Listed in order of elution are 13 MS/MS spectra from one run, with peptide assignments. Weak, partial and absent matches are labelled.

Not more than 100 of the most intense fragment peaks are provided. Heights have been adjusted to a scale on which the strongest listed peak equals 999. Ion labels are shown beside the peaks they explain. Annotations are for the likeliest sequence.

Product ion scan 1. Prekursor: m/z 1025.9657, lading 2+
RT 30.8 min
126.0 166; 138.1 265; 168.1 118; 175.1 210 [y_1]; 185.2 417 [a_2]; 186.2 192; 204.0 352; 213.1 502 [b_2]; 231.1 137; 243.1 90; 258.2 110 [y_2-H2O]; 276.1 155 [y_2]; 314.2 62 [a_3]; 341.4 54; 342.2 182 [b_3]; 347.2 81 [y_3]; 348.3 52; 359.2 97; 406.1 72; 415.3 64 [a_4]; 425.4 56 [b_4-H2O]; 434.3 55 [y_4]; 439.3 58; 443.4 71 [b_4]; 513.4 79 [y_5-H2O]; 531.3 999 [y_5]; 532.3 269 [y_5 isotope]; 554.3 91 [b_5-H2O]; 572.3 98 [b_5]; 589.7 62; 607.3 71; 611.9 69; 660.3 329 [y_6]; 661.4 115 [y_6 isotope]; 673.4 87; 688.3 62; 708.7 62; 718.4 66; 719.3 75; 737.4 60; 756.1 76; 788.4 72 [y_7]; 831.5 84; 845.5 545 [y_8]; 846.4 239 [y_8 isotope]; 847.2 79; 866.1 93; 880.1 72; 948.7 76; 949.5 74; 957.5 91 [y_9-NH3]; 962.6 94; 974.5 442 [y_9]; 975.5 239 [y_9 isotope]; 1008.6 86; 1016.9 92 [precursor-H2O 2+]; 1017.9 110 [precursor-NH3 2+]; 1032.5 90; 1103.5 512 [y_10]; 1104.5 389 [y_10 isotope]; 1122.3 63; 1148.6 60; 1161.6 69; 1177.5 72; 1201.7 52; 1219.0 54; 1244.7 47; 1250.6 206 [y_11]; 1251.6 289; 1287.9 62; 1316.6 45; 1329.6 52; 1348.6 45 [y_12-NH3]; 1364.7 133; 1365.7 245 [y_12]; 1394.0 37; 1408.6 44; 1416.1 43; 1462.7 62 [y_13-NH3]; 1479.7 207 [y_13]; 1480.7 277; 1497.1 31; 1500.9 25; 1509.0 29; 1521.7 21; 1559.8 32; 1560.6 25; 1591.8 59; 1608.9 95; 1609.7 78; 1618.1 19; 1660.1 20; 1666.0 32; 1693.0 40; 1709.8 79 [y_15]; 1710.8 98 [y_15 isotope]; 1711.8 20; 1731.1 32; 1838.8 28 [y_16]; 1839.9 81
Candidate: VLETENN(+0.98)FEEGQEPSATR
Confidence: 65%
Close rivals: VLETEN(+0.98)NFEEGQEPSATR, probability 30%
Protein match: Microtubule-actin cross-linking factor 1, isoforms 1/2/3/4 (Macf1, Q9QXZ0)
Precursor neutral mass: 2049.917 Da

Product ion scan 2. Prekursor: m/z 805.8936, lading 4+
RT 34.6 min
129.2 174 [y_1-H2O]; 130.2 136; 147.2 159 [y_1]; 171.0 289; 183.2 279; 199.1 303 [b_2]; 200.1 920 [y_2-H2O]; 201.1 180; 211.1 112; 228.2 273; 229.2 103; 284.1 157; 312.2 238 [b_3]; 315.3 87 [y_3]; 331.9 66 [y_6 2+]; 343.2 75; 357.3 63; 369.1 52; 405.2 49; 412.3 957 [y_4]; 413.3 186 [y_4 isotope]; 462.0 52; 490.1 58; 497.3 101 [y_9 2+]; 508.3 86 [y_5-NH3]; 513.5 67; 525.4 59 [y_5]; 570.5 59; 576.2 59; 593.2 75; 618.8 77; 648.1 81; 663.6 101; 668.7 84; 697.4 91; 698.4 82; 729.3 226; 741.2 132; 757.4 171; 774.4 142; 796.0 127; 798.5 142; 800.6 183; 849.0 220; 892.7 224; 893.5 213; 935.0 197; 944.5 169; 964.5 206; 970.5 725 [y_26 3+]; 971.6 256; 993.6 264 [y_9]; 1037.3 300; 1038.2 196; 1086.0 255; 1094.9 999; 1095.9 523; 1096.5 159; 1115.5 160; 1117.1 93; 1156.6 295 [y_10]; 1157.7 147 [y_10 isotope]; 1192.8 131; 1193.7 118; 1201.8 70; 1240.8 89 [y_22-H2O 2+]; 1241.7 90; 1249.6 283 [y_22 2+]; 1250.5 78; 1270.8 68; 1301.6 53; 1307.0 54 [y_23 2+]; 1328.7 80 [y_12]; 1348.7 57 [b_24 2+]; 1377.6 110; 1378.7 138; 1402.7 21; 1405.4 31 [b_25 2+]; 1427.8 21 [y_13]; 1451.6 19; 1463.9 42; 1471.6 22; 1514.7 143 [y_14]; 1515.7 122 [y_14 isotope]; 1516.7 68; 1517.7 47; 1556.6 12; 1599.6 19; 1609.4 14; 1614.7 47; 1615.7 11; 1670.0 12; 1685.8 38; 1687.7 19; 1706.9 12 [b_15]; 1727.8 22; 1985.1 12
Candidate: TPLPTVNERDTEN(+0.98)HTSVDGYTETHIPPAK
Confidence: 45%
Close rivals: TPLPTVN(+0.98)ERDTENHTSVDGYTETHIPPAK, probability 20%; TPLPTVNERDTENHTSVDGYTETHIPPAK isolated at M+1, probability 15%; TPLPTVNER(+0.98)DTENHTSVDGYTETHIPPAK, probability 10%
Protein match: Serine/threonine-protein kinase MARK1 (Mark1, Q8VHJ5)
Precursor neutral mass: 3219.545 Da

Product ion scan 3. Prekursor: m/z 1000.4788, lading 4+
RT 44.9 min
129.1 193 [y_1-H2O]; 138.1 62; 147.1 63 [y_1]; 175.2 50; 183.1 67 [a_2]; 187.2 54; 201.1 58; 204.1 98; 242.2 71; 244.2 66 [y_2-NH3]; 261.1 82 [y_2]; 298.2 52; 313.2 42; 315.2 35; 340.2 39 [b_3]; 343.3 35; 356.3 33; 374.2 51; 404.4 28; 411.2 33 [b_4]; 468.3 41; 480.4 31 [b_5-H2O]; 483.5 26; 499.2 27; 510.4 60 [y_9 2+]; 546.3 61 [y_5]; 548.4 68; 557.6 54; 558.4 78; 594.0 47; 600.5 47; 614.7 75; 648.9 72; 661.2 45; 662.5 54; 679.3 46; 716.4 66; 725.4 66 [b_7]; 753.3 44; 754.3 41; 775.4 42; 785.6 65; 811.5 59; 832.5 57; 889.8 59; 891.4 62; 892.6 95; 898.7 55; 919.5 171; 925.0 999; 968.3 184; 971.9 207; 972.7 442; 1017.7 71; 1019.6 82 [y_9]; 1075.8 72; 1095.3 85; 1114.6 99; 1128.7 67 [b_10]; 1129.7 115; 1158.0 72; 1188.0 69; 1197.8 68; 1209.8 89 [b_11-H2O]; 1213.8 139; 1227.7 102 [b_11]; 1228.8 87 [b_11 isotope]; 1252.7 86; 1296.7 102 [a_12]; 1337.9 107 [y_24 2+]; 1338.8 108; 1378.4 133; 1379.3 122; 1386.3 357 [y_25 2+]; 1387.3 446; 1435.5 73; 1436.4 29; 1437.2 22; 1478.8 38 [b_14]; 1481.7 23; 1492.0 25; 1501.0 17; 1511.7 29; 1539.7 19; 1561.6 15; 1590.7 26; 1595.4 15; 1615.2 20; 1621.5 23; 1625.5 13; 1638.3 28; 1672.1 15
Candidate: IPEASLNFQKVPPGSMNSHNLDQNMNDSRDDALTNK isolated at M+1
Confidence: 90%
Protein match: Centrosomal protein of 170 kDa protein B (Cep170b, Q80U49)
Precursor neutral mass: 3997.886 Da (M+1 peak)
Order taken from the database: I1-E3, S5-N7, F8-K10, P13-G14, S15-D27, S28-D31, A32-T34

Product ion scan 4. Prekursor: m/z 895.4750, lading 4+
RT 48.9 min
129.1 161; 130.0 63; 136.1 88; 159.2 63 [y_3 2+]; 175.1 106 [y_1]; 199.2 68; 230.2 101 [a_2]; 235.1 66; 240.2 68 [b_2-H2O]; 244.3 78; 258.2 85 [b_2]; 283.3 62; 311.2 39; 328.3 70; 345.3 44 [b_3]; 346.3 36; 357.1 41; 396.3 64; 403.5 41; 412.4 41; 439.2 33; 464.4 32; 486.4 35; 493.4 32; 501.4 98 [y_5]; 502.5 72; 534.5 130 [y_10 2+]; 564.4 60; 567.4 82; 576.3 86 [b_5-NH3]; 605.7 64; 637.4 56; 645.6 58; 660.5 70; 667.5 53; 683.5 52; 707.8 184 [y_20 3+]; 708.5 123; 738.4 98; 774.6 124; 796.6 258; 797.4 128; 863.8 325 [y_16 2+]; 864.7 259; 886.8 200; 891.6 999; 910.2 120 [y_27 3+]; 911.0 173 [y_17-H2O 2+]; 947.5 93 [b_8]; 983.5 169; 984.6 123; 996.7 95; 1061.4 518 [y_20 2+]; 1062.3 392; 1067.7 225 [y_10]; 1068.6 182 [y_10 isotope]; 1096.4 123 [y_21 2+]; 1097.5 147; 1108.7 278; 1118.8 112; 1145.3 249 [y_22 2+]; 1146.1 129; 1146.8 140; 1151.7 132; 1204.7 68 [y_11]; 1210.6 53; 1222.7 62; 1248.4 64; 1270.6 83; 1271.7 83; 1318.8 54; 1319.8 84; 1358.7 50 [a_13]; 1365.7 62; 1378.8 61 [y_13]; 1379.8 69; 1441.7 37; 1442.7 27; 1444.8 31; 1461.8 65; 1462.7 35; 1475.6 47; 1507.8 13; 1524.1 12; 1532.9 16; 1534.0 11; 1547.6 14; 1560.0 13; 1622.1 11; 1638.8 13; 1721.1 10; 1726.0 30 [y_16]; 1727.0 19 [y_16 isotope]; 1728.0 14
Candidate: QESFTKEPTSGPPAPGKLPHISSHPLLQDLAAAR isolated at M+1
Confidence: 85%
Protein match: Centrosomal protein of 170 kDa protein B (Cep170b, Q80U49)
Precursor neutral mass: 3577.871 Da (M+1 peak)
Order taken from the database: Q1-E2, F4-E7, T9-P12, P15-L18, P19-I21, P25-D29, L30-A31

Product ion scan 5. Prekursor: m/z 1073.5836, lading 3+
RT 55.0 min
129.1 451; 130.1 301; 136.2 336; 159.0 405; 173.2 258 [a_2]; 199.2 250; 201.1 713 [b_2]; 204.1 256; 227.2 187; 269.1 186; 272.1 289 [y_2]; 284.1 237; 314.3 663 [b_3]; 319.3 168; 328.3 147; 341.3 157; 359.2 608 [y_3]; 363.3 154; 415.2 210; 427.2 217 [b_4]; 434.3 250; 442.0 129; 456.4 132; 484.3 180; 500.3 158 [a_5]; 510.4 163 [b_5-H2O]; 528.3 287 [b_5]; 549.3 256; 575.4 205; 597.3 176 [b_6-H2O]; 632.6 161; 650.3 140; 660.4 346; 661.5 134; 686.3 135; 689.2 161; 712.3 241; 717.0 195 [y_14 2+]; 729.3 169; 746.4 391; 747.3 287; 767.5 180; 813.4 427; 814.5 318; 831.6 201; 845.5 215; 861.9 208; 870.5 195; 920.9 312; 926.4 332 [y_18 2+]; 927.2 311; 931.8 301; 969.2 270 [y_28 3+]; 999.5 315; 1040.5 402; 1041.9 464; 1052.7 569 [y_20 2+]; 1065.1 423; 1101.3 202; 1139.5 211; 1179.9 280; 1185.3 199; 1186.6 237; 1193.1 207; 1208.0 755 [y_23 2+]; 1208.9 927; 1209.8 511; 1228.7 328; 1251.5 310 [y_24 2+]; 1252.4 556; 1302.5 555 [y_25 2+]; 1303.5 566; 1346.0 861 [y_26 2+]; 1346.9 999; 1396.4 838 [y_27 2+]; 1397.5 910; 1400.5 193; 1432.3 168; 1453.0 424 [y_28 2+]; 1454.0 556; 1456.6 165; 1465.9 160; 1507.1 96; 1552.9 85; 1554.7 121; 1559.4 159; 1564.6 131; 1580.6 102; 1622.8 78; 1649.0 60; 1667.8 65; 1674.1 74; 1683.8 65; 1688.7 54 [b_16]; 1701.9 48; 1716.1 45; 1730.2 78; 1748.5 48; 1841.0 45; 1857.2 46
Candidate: SLILTSTSPTLPRPHSPLPGHLGSSPLDSPR isolated at M+1
Confidence: 90%
Protein match: Microtubule-associated serine/threonine-protein kinase 1 (Mast1, Q9R1L5)
Precursor neutral mass: 3217.729 Da (M+1 peak)
Order taken from the database: S1-L2, P9-L11, P12-R13, P14-S16, L18-D28, P30-R31

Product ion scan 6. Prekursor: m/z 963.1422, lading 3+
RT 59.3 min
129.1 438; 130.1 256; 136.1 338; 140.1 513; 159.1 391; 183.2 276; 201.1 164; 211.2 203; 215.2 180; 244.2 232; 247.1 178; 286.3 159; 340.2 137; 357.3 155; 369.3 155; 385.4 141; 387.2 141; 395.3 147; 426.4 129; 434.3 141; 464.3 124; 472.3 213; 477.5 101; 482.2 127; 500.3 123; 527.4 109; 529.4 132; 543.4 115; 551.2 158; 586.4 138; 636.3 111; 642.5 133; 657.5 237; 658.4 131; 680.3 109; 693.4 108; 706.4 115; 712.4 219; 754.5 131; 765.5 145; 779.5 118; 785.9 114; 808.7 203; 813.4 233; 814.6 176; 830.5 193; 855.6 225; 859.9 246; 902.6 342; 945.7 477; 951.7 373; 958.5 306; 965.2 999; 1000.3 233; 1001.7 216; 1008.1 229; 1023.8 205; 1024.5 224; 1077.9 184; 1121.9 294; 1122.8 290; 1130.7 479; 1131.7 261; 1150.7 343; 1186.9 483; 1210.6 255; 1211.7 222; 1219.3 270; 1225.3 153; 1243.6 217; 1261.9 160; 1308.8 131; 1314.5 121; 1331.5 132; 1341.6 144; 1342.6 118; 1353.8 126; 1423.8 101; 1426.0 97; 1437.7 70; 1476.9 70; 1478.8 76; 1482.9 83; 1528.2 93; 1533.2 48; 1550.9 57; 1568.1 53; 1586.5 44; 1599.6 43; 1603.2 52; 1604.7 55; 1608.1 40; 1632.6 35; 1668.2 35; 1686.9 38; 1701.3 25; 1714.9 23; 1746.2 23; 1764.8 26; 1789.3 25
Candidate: not identified
Precursor neutral mass: 2886.405 Da

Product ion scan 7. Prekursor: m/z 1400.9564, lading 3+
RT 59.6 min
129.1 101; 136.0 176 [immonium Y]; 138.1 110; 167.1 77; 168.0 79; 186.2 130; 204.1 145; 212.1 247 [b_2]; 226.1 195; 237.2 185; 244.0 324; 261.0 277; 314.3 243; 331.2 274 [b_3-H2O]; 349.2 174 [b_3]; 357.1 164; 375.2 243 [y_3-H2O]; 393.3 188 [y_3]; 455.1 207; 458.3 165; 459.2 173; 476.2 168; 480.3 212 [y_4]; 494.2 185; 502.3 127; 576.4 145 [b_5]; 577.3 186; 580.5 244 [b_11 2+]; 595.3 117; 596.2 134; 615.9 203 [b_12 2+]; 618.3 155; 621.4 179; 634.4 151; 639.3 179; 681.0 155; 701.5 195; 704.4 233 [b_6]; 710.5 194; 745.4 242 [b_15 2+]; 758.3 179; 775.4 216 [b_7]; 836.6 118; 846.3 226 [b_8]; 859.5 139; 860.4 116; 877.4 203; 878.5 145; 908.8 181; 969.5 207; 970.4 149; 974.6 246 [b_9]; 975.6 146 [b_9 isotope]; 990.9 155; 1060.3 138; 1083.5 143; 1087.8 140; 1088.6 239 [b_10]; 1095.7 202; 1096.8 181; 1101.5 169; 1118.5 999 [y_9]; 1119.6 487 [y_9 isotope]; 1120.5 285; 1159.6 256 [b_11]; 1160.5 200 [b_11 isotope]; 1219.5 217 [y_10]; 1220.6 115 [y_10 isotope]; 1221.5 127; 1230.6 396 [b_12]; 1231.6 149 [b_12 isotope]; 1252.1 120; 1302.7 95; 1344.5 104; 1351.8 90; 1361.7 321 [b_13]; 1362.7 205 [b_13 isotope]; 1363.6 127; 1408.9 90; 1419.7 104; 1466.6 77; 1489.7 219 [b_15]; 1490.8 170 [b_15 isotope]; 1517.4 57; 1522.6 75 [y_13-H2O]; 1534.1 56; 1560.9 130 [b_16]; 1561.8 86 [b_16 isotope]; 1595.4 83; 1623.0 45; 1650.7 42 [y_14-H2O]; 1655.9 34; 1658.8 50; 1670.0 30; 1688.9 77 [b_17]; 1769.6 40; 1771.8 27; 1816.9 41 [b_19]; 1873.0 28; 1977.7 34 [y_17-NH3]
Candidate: NPHVQQAAQNAAMGAAQGAM(+15.99)NQPQTQYSATPNYTYSNEM isolated at M+1
Confidence: 80%
Precursor neutral mass: 4199.847 Da (M+1 peak)

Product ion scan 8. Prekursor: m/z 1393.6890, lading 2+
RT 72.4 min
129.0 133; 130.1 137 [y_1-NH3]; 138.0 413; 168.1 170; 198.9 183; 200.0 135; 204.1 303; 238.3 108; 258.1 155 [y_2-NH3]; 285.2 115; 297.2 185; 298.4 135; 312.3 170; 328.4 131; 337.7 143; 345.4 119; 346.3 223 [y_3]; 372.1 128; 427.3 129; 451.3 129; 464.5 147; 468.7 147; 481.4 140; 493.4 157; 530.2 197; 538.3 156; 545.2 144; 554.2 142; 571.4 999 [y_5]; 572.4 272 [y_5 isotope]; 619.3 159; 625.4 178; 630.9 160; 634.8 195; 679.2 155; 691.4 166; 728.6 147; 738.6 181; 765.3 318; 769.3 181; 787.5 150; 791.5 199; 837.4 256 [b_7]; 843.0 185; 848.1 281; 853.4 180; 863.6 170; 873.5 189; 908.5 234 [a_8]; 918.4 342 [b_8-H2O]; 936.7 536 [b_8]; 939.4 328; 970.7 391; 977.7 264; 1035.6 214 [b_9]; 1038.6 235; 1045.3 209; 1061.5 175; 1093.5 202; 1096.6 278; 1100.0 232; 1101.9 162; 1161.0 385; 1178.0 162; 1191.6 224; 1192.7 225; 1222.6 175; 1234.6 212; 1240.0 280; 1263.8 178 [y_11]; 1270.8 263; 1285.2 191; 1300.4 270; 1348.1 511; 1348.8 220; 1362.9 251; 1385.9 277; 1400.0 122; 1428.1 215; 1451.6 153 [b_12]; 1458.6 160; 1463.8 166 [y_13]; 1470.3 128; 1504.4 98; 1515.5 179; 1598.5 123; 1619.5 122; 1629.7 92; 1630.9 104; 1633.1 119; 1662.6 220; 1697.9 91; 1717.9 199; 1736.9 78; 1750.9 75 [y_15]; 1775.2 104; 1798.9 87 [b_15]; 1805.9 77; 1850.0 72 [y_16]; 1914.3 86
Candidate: VIDQEHDVVWTEAYIDSTLPQAQK isolated at M+1
Confidence: 99%
Protein match: Voltage-dependent calcium channel subunit alpha-2/delta-3 (Cacna2d3, Q9Z1L5)
Precursor neutral mass: 2785.363 Da (M+1 peak)
Order taken from the database: V1-D7, W10-T11, Y14-I15, D16-L19, P20-Q21, A22-K24

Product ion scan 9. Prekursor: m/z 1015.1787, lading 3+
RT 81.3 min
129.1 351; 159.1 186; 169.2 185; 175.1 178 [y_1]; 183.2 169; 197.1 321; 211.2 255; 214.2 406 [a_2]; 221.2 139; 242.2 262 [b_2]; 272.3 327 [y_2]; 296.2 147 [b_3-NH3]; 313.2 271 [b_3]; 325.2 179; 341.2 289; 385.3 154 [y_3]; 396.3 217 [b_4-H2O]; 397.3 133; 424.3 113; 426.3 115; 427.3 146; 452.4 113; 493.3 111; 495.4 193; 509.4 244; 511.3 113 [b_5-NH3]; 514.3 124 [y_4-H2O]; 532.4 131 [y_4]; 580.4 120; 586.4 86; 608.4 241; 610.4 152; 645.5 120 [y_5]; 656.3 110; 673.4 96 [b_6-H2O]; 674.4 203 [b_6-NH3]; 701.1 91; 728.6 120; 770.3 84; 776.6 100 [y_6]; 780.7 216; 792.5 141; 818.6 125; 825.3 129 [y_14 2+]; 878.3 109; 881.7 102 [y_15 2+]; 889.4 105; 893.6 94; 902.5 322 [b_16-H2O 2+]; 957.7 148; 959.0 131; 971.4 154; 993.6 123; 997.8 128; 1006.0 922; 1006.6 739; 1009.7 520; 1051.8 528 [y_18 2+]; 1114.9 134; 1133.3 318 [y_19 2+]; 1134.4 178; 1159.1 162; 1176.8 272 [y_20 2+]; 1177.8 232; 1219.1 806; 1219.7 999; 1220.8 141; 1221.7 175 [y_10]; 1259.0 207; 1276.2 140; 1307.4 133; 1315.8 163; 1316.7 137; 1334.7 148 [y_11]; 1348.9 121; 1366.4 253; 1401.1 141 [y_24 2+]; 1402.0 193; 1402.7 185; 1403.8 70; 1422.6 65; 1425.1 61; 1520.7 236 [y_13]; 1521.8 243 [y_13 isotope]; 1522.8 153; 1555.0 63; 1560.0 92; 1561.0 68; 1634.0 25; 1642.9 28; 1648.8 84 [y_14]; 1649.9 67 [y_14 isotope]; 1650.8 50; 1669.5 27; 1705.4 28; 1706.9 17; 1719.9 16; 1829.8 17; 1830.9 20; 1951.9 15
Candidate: QLATNYSYPENIKGELETSQMLFIPR isolated at M+1
Confidence: 55%
Close rivals: QLATNYSYPEN(+0.98)IKGELETSQMLFIPR, probability 30%
Protein match: A-kinase anchor protein SPHKAP (Sphkap, Q6NSW3)
Precursor neutral mass: 3042.514 Da (M+1 peak)

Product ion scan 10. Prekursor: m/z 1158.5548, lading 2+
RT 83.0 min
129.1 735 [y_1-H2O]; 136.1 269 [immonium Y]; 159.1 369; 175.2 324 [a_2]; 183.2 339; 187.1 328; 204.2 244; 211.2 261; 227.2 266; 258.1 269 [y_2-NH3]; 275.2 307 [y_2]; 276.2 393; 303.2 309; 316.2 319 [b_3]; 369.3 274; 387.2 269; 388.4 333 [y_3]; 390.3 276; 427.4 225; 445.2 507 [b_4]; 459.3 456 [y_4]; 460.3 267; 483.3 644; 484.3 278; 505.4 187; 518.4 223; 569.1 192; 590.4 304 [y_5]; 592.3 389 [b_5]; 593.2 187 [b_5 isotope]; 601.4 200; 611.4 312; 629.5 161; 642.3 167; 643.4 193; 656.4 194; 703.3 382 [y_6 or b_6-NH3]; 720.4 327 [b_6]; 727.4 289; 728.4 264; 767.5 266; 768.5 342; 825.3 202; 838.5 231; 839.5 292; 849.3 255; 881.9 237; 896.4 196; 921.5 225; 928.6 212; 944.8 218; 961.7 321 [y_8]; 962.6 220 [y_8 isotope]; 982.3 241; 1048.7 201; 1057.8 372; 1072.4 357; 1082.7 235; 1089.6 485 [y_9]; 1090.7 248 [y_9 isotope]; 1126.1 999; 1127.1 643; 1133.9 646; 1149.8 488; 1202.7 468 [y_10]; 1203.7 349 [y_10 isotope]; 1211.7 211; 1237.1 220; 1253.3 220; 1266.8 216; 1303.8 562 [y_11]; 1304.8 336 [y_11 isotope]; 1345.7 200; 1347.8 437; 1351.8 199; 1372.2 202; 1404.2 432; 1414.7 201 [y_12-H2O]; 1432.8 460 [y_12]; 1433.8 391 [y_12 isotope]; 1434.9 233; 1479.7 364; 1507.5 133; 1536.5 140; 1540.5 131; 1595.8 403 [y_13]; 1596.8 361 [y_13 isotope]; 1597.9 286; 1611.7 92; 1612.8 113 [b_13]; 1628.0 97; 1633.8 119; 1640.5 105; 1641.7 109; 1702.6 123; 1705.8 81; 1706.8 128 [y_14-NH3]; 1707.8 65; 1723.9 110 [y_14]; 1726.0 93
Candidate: SDLEM(+15.99)QYETLQEELMALKK isolated at M+1
Confidence: 70%
Close rivals: SDLEM(+15.99)Q(+0.98)YETLQEELMALKK, probability 10%; SDLEM(+15.99)QYETLQ(+0.98)EELMALKK, probability 5%
Protein match: Keratin, type I cytoskeletal 9 (KRT9, P35527)
Precursor neutral mass: 2315.095 Da (M+1 peak)

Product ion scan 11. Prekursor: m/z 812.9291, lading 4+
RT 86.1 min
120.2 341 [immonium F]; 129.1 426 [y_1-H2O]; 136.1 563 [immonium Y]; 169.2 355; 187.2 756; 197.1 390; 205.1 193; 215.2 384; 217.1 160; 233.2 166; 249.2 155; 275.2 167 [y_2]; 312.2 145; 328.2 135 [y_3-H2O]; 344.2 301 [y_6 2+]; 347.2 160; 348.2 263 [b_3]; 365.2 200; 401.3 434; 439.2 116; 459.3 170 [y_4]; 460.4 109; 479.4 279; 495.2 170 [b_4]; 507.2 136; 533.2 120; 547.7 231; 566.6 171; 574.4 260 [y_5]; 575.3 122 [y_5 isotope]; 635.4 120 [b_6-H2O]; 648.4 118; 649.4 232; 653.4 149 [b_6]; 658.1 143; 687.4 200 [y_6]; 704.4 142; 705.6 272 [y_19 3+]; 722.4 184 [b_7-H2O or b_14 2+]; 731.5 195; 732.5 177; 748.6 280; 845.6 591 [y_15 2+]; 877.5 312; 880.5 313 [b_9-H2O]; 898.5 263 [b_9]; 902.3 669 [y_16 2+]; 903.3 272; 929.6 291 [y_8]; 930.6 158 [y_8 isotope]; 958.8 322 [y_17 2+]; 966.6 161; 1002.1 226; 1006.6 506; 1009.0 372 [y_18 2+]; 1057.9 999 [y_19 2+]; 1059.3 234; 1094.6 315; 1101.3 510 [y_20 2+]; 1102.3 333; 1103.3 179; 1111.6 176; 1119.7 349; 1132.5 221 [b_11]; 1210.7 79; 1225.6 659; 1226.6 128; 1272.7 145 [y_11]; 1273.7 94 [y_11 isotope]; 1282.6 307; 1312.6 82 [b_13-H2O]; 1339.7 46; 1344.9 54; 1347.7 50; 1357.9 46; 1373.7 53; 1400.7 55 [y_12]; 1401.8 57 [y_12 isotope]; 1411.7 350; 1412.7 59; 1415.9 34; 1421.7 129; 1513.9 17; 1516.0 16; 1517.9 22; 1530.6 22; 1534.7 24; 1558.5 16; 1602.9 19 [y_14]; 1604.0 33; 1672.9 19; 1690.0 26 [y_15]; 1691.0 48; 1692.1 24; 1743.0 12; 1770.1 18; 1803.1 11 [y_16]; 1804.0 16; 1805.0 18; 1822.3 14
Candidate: SPYFSASSAFSPTILSSDKETIEIIDLAKK isolated at M+3
Confidence: 99%
Protein match: Kinesin-like protein KIF21A (Kif21a, Q9QXL2)
Precursor neutral mass: 3247.687 Da (M+3 peak)
Order taken from the database: S1-Y3, S5-A6, S7-A9, S17-D18, E20-I22, E23-I24, L27-A28

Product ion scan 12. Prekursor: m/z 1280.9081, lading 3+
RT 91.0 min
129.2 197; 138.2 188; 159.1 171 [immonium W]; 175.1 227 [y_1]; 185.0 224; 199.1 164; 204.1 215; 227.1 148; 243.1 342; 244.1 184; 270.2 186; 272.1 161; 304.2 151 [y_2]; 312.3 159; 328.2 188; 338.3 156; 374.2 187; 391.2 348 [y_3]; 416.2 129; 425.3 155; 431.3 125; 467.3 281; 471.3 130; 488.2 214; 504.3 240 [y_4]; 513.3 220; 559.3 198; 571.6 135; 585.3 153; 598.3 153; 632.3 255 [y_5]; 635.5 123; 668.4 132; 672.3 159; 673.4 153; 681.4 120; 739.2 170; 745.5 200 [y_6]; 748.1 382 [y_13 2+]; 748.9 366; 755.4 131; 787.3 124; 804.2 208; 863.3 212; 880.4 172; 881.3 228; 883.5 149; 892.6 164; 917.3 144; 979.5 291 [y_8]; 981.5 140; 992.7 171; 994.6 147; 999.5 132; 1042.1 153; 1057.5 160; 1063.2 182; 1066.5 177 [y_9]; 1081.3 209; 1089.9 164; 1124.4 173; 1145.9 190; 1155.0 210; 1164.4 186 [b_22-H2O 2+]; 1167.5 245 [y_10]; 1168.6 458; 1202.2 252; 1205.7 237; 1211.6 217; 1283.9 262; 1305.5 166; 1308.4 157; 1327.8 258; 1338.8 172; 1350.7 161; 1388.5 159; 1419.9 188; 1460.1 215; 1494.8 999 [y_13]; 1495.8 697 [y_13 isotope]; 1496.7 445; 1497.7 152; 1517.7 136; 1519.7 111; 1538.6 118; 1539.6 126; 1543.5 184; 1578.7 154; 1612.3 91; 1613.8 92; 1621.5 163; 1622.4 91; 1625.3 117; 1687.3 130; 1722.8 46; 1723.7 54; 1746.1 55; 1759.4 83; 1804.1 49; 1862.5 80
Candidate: NPPSSSEESTGSWSQLANEEDIPDDTSSFLQLSER isolated at M+1
Confidence: 90%
Protein match: A-kinase anchor protein SPHKAP (Sphkap, Q6NSW3)
Precursor neutral mass: 3839.702 Da (M+1 peak)
Order taken from the database: N1-I22, P23-D25, S28-F29

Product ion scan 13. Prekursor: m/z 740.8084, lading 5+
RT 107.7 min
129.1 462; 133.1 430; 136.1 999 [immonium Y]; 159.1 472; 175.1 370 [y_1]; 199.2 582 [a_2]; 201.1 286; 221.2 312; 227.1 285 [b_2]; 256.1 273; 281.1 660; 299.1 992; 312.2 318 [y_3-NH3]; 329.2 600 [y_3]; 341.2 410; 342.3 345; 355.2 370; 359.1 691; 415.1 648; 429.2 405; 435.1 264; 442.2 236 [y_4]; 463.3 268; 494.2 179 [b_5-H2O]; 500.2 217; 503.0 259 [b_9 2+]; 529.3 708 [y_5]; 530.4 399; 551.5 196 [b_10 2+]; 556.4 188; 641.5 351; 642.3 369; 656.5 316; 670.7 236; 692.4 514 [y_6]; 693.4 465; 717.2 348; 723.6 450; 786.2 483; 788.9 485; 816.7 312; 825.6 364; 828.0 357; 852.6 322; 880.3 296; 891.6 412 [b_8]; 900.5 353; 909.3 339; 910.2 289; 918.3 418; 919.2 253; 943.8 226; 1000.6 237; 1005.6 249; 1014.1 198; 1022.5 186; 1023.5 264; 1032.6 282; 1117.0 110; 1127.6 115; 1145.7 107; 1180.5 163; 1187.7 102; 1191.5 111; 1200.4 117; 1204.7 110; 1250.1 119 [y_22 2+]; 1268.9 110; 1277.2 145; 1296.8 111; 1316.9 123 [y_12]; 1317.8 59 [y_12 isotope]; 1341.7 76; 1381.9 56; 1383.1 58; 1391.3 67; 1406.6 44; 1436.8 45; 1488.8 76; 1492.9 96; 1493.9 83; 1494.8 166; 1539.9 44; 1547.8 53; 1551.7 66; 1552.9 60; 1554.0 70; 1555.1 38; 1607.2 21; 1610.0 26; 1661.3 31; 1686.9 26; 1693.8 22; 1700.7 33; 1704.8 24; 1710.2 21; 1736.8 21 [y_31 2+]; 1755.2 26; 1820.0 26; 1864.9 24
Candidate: LLDAVDTYIPVPTRDLDKPFLLPVESVYSIPGR isolated at M+1
Confidence: 90%
Protein match: Elongation factor Tu, mitochondrial (Tufm, Q8BFR5)
Precursor neutral mass: 3699.006 Da (M+1 peak)
Order taken from the database: D3-Y8, P12-L21, L22-V27, P31-G32

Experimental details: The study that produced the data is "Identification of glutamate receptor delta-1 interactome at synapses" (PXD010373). The sample material stems from Mus musculus. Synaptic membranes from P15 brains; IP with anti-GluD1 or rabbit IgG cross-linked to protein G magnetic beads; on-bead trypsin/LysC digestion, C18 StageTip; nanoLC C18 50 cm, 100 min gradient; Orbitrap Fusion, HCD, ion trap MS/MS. The sample: strain: Swiss; material: brain synaptic membrane fraction; time: postnatal day 15; extract: immunoprecipitation, on-bead tryptic digest. enzyme=trypsin. Fragment spectra were generated by HCD and measured on Orbitrap Fusion Lumos. Low-resolution MS/MS; allow 0.5 m/z on fragment masses.